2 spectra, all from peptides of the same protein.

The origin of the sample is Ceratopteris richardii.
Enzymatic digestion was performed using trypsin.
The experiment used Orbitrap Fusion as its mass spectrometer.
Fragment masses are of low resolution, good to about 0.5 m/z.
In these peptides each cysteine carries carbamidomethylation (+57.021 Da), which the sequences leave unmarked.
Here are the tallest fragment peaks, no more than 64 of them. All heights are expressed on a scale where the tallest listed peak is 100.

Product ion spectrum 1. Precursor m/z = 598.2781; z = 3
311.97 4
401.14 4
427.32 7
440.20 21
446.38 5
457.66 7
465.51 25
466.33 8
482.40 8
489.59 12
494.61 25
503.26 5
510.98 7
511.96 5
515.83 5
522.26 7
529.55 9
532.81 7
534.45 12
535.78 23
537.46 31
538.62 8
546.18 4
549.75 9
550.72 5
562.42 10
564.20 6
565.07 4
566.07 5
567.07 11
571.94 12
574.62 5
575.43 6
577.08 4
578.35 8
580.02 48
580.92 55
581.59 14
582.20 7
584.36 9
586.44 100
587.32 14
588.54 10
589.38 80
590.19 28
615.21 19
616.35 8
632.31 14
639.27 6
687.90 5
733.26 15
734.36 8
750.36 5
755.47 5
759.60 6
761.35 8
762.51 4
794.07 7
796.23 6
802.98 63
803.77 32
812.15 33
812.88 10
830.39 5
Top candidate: AVTEDVSQTETGNANEK
Probability correct: 0.99
Peak identities:
401.14 → b4
482.40 → y9 2+
546.18 → y10 2+
580.92 → b11 2+ or y11-H2O 2+
615.21 → b6
616.35 → b6 M+1
632.31 → y6
639.27 → y12 2+
733.26 → y7
734.36 → y7 M+1
761.35 → y14 2+
812.15 → y15 2+
830.39 → b8

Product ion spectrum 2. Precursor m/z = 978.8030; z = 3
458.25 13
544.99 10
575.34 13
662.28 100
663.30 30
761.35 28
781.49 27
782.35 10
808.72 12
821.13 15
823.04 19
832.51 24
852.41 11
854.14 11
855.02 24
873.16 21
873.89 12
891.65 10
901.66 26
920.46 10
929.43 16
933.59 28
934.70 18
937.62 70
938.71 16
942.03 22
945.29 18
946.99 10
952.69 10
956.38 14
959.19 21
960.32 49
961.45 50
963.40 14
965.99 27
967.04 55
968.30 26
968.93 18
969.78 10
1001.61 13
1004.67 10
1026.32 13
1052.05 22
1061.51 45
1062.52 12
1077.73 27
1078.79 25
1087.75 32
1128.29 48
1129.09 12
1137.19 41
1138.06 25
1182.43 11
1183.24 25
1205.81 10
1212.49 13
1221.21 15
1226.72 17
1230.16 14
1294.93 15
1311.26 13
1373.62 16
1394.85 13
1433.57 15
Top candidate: DVVKEPIAESSAM[Oxidation]QDQEGATAVSVEEAK
Probability correct: 0.99
Peak identities:
575.34 → y5
662.28 → y6
663.30 → y6 M+1
761.35 → y7
781.49 → b7 or y15 2+
832.51 → y8
852.41 → b8
855.02 → y16 2+
873.16 → b16 2+
933.59 → y9
934.70 → y9 M+1
937.62 → b17 2+
965.99 → b18 2+
1001.61 → b19 2+
1004.67 → y10
1052.05 → b20 2+
1061.51 → y11
1062.52 → y11 M+1
1077.73 → y21 2+
1087.75 → b21 2+
1128.29 → b22-H2O 2+
1137.19 → b22 2+
1182.43 → y23 2+
1221.21 → b24-H2O 2+
1226.72 → b12
1230.16 → b24 2+
1294.93 → b25 2+
1311.26 → y25 2+
1373.62 → b13
1394.85 → b27 2+
1433.57 → y14

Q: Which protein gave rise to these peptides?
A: S1 motif domain-containing protein (KP509_32G048200, A0A8T2QT36).

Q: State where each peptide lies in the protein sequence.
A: DVVKEPIAESSAMQDQEGATAVSVEEAK (428-455), AVTEDVSQTETGNANEK (558-574).

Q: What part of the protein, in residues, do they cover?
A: 8%, that is 45 of 581 residues.